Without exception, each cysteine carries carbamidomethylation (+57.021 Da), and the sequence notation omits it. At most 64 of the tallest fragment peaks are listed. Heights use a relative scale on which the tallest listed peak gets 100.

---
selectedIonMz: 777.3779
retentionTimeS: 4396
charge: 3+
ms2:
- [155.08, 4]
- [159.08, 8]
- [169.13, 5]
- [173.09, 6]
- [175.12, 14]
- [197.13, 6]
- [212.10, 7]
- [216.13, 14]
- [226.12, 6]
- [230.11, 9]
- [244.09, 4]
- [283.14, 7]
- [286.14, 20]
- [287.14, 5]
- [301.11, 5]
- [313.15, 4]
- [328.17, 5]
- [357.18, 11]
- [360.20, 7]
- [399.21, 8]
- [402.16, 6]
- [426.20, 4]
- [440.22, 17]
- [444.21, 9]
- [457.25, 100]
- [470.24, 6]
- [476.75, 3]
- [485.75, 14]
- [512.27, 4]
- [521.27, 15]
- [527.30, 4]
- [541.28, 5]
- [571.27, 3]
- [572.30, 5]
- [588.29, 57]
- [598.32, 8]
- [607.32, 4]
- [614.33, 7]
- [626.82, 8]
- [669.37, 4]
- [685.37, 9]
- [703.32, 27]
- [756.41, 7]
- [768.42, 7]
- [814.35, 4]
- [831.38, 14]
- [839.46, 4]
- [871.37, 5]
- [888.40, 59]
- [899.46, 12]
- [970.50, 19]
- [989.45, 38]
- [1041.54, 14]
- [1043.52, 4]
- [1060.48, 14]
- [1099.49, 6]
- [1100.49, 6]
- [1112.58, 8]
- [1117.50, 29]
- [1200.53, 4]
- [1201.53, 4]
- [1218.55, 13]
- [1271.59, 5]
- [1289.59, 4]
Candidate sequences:
#1 GDLASKPVMAAATGATGQDMPGQR (confidence 0.99)
Modifications: none
Chemical formula: C95H160N30O34S2
Precursor error: -1.5 ppm
Cleavages seen: 19 of 23
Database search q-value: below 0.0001
Source protein: Sarcosine oxidase, gamma subunit family (SPO2344, Q5LQY8)
Position in protein: 32-55
Measured neutral mass: 2329.112 Da
Stretches of unproven order: G1-L3, P7-V8, G22-Q23
Peak labels:
int(PG): 155.08
int(AS): 159.08
int(PV-CO): 169.13
int(AT): 173.09
y1: 175.12
int(PV): 197.13
int(ATG-H2O): 212.10
int(SK): 216.13
int(ATG): 230.11
int(QD): 244.09
int(PGQ): 283.14
b3: 286.14
int(GQD): 301.11
int(PVM): 328.17
b4: 357.18
y3: 360.20
int(PVMA): 399.21
int(TGQD): 402.16
b5-H2O: 426.20
y4-NH3: 440.22
b5: 444.21
y4: 457.25
int(PVMAA): 470.24
b10-H2O++: 476.75
b10++: 485.75
b11++: 521.27
int(PVMAAA): 541.28
y5-NH3: 571.27
b6: 572.30
y5: 588.29
b13++: 607.32
b14-H2O++: 626.82
y6: 703.32
b8: 768.42
y7-NH3: 814.35
y7: 831.38
y8-NH3: 871.37
y8: 888.40
b9: 899.46
b10: 970.50
y9: 989.45
b11: 1041.54
y10: 1060.48
y11-H2O: 1099.49
y11-H2O iso1: 1100.49
b12: 1112.58
y11: 1117.50
y12-H2O: 1200.53
y12-NH3: 1201.53
y12: 1218.55
y13-H2O: 1271.59
y13: 1289.59

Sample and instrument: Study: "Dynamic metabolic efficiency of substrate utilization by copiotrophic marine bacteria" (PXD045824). Species listed for the study: Alteromonas macleodii and Ruegeria pomeroyi DSS-3. Recorded for this sample: strain: DSS-3; material: cells; medium: acetate. Enzyme used for proteolysis: trypsin. Mass spectrometer used: Orbitrap Fusion.